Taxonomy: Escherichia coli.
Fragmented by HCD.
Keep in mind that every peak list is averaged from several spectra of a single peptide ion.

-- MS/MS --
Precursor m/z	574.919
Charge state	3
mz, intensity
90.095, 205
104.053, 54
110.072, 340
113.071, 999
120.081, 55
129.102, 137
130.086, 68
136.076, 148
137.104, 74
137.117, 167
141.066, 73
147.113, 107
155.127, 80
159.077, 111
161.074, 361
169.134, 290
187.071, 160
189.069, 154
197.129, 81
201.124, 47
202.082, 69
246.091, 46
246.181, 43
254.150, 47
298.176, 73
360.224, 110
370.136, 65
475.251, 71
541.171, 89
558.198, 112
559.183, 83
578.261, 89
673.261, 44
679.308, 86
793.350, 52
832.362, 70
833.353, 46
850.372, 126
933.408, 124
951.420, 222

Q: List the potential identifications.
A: GMGESNPVTGNTCDNVK, 0.99

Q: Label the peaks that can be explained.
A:
161.074: a2
951.420: y9
189.069: b2
129.102: y1-H2O
850.372: y8
933.408: y9-H2O
558.198: b6-H2O
360.224: y3
147.113: y1
578.261: y5
679.308: y6
559.183: b6-NH3
298.176: int(PVT)
475.251: y4
832.362: y8-H2O
130.086: y1-NH3
104.053: imm. M
793.350: y7
833.353: y8-H2O M+1
246.091: b3
673.261: b7
246.181: y2